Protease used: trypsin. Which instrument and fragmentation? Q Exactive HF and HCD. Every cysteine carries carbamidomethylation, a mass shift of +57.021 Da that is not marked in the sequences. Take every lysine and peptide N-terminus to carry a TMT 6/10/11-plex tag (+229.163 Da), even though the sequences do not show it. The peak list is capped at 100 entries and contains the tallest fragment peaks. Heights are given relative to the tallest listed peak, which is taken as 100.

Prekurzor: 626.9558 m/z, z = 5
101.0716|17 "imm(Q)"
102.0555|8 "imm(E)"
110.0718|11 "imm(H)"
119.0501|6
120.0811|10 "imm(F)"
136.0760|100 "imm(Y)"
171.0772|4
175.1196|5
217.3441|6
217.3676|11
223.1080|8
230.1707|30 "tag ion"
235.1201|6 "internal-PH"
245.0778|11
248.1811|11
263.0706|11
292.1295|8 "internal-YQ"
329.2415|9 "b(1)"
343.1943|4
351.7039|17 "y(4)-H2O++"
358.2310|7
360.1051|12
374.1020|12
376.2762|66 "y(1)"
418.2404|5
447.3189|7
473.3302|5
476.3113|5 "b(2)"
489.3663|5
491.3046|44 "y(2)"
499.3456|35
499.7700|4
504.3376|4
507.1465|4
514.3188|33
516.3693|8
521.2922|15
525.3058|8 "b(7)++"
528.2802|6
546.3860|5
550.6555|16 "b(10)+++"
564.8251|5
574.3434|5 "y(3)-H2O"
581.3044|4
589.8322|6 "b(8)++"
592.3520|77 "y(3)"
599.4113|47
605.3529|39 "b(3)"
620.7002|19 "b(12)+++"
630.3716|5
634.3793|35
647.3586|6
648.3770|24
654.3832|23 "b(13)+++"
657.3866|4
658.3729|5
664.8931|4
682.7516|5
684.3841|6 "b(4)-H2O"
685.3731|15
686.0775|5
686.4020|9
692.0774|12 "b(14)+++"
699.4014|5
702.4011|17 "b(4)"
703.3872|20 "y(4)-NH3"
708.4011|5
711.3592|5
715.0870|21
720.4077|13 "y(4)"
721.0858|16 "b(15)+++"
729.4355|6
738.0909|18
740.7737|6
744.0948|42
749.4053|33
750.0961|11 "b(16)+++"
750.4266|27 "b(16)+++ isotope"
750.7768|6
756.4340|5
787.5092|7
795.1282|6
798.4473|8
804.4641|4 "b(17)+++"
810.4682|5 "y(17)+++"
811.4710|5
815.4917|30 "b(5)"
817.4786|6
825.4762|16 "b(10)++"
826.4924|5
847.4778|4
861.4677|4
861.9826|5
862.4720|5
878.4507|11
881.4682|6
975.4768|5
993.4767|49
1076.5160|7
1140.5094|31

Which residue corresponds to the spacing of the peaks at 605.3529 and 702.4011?
Gap of 97.0482 observed, consistent with residue mass 97.0528 for proline (P).

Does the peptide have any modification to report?
Modifications to report: none.

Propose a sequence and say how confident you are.
VFEPLPHENKPLTLSSYQTDK
ID confidence: 0.99

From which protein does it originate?
Cystatin-B (Cstb, P01041), residues 69 to 89.

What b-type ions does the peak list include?
b1, b2, b3, b4, b5, b7, b8, b10, b12, b13, b14, b15, b16 and b17.

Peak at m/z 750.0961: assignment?
At m/z 750.0961: b(16)+++, corresponding to the first 16 residues (VFEPLPHENKPLTLSS), charge 3+.

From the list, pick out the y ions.
y1, y2, y3, y4 and y17.